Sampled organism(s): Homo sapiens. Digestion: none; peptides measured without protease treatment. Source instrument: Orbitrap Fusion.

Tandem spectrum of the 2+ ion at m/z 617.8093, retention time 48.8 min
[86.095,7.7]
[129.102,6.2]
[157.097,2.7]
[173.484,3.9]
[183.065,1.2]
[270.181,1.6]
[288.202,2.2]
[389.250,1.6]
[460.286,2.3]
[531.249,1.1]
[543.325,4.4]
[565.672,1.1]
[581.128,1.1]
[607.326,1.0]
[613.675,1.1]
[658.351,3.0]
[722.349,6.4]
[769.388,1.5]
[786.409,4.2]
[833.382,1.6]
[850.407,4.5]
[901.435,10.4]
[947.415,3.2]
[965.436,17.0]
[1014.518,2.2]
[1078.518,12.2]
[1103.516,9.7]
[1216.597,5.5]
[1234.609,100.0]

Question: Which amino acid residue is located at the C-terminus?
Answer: Leucine or isoleucine [L/I].

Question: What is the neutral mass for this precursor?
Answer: Evaluating 2 × (m/z − 1.00728) gives 1233.604 Da.

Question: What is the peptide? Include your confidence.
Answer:
1. GVIDQDM[Oxidation]ATRL (0.99)

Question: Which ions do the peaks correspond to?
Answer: 1234.609: parent, 965.436: y8, 1078.518: y9, 901.435: y8-CH4SO, 1103.516: b10, 86.095: imm. L/I, 722.349: y6, 129.102: a2, 850.407: y7, 543.325: y5-CH4SO, 786.409: y7-CH4SO, 947.415: b9, 658.351: y6-CH4SO, 157.097: b2, 460.286: y4, 1014.518: y9-CH4SO, 288.202: y2, 270.181: b3, 389.250: y3, 833.382: y7-NH3, 531.249: y9-NH3^2, 607.326: y5

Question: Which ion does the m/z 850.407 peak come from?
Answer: The peak at m/z 850.407 is assigned to y7, which represents the last 7 residues (QDMATRL), charge 1+.

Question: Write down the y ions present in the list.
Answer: y2, y3, y4, y5, y6, y7, y8 and y9.

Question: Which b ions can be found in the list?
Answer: b2, b3, b9 and b10.

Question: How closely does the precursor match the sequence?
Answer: Error +1.4 ppm vs. calculated m/z 617.8084.